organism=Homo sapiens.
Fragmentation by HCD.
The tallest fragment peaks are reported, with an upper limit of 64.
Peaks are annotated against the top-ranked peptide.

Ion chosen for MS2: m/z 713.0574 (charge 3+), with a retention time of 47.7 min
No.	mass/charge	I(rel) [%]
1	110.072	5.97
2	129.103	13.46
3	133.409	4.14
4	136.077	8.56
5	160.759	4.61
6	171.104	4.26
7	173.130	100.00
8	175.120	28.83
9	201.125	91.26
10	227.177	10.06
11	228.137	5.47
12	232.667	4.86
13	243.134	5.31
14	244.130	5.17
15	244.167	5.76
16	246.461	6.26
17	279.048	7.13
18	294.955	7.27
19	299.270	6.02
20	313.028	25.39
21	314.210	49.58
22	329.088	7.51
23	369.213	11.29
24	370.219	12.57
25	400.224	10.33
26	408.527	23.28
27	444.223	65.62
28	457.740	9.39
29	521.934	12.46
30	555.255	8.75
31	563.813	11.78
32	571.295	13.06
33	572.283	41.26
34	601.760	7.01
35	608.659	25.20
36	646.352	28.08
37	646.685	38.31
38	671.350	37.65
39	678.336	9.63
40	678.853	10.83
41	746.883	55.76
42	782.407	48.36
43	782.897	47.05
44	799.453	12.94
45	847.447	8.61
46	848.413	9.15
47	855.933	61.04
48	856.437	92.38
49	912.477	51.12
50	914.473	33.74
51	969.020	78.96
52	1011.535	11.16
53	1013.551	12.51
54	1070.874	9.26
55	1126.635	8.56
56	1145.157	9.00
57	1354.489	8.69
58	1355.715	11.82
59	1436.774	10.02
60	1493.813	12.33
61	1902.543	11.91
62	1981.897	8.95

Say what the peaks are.
175.120 y1, 444.223 y4, 572.283 y5, 671.350 y6, 799.453 y7, 400.224 y7 2+, 914.473 y8, 457.740 y8 2+, 1013.551 y9, 1126.635 y10, 563.813 y10 2+, 1355.715 y12, 746.883 y13 2+, 782.407 y14 2+, 855.933 y15 2+, 912.477 y16 2+, 608.659 y16 3+, 969.020 y17 2+, 646.352 y17 3+, 201.125 b2, 314.210 b3, 1011.535 b9, 555.255 y5-NH3, 173.130 a2, 227.177 internal-IL, 228.137 internal-VQ, 244.130 internal-DK, 110.072 immonium H, 646.685 y17 3+ M+1, 856.437 y15 2+ M+1

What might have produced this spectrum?
1. TVILFAHNDLVDKVQPGDR | almost certain, 99%